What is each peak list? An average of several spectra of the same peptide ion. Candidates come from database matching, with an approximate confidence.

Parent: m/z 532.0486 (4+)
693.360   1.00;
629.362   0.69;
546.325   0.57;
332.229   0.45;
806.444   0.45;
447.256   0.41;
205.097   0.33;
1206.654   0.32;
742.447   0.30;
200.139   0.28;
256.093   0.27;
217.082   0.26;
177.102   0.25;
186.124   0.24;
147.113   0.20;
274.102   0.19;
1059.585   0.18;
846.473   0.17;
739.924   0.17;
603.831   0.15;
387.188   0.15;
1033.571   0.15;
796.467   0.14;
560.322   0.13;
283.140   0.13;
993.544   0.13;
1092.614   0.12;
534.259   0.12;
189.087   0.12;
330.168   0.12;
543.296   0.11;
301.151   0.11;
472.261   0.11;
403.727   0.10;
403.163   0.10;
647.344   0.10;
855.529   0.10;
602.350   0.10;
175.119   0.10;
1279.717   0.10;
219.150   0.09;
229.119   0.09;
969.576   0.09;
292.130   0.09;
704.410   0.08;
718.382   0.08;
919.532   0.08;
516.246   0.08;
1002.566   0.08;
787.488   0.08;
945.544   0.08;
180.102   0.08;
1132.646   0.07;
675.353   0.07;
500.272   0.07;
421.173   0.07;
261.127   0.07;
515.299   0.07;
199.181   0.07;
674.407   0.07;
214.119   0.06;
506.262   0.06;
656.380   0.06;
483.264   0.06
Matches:
* FGSELLAKFVNILM(+15.99)VDGKK [99%]
Elemental formula: C98H161N23O27S; Calculated mass: 2124.1653 Da; Intensity explained: 84%; Bond coverage: 16 of 18; Species: Escherichia coli; Residues the ladder does not order: F1-G2, G17-K18
Ions assigned: 147.113 [y(1)] | 177.102 [a(2)] | 186.124 [int(GK)] | 189.087 [int(SE-CO)] | 200.139 [int(AK)] | 205.097 [b(2)] | 214.119 [int(VN)] | 217.082 [int(SE)] | 256.093 [int(GSE-H2O)] | 261.127 [int(LM(+15.99))] | 274.102 [int(GSE)] | 292.130 [b(3)] | 301.151 [int(DGK)] | 330.168 [int(SEL)] | 332.229 [y(3)] | 387.188 [int(GSEL)] | 403.163 [b(4)-H2O] | 403.727 [y(7)++] | 421.173 [b(4)] | 447.256 [y(4)] | 506.262 [a(5)] | 516.246 [b(5)-H2O] | 534.259 [b(5)] | 546.325 [y(5)] | 603.831 [b(11)++] | 629.362 [y(6)-CH4SO] | 647.344 [b(6)] | 675.353 [y(6)-H2O] | 693.360 [y(6)] | 704.410 [y(12)++] | 718.382 [b(7)] | 739.924 [y(13)++] | 742.447 [y(7)-CH4SO] | 796.467 [y(14)++] | 806.444 [y(7)] | 846.473 [b(8)] | 855.529 [y(8)-CH4SO] | 919.532 [y(8)] | 969.576 [y(9)-CH4SO] | 993.544 [b(9)] | 1033.571 [y(9)] | 1092.614 [b(10)] | 1132.646 [y(10)] | 1206.654 [b(11)] | 1279.717 [y(11)]

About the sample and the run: In terms of species, the sample is from Escherichia coli. Fragmented using HCD.